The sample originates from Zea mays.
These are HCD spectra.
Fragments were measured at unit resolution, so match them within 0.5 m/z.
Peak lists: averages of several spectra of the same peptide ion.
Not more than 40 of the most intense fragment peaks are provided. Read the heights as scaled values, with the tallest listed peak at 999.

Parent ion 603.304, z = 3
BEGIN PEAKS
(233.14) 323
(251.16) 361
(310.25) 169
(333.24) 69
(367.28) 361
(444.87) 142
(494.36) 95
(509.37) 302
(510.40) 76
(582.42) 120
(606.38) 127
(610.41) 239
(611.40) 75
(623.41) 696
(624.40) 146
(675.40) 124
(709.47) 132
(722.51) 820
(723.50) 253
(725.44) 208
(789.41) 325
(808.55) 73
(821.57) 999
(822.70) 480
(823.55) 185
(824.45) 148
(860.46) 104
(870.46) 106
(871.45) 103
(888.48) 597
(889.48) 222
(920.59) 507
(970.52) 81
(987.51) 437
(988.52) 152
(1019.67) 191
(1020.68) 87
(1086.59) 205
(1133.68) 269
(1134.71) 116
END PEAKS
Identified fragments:
  310.25 y2
  367.28 y3
  509.37 y5
  623.41 y6
  722.51 y7
  821.57 y8
  920.59 y9
  1019.67 y10
  1133.68 y11
  675.40 b6
  789.41 b7
  888.48 b8
  444.87 b8++
  987.51 b9
  494.36 b9++
  1086.59 b10
  606.38 y6-NH3
  870.46 b8-H2O
  970.52 b9-NH3
  251.16 a2
  624.40 y6 13C
  723.50 y7 13C
  822.70 y8 13C
  889.48 b8 13C
  988.52 b9 13C
  1020.68 y10 13C
  1134.71 y11 13C
Top candidate: YDSTAHNVVVVNAAGYK (99%)
PTMs: none
Elemental formula: C80H122N22O26
Calculated monoisotopic mass: 1806.8901 Da
Explained intensity: 82%